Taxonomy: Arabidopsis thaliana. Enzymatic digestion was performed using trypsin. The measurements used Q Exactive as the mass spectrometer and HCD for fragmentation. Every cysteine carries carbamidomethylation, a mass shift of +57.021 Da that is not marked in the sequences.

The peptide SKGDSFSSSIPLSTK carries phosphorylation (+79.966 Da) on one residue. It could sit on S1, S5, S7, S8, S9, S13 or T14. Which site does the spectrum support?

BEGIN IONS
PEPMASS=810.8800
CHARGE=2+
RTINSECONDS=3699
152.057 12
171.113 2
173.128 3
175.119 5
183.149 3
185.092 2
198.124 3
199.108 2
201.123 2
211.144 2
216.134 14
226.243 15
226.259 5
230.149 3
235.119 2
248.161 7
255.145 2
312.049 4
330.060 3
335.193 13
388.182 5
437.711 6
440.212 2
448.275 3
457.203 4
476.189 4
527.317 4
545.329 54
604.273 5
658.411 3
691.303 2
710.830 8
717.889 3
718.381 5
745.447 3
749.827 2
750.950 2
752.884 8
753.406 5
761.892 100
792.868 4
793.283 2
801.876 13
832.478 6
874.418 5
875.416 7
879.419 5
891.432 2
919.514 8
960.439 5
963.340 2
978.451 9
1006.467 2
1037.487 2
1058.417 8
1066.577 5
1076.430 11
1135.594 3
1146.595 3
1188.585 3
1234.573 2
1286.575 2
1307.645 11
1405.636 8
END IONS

The site is S5: SKGDS[Phospho]FSSSIPLSTK. What is seen for y9 at 919.514 and y10 at 1066.577 fits S5 and does not fit S7. The signal assigned to y8 at 832.478, y9 at 919.514 and y10 at 1066.577 is compatible with S5 and not with S8. The assignment to S5 agrees with b2 at 216.134, b4 at 388.182 and y13 at 1405.636, while the assignment to S1 does not.

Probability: 99%
Peak identities: [(173.13, "internal-SI-28"), (183.15, "internal-IP-28"), (198.12, "b2-18"), (199.11, "b2-17"), (201.12, "internal-SI"), (211.14, "internal-IP"), (216.13, "b2"), (230.15, "y2-18"), (248.16, "y2"), (255.15, "b3-18"), (335.19, "y3"), (388.18, "b4"), (448.28, "y4"), (457.20, "b5-98"), (527.32, "y5-18"), (545.33, "y5"), (604.27, "b6-98"), (658.41, "y6"), (691.30, "b7-98"), (718.38, "y14-98^2+"), (745.45, "y7"), (761.89, "parent-98^2+"), (801.88, "parent-18^2+"), (832.48, "y8"), (919.51, "y9"), (963.34, "b9"), (978.45, "b10-98"), (1058.42, "b10-18"), (1066.58, "y10"), (1076.43, "b10"), (1135.59, "y11-98"), (1188.59, "b12-98"), (1286.58, "b12"), (1307.65, "y13-98"), (1405.64, "y13")]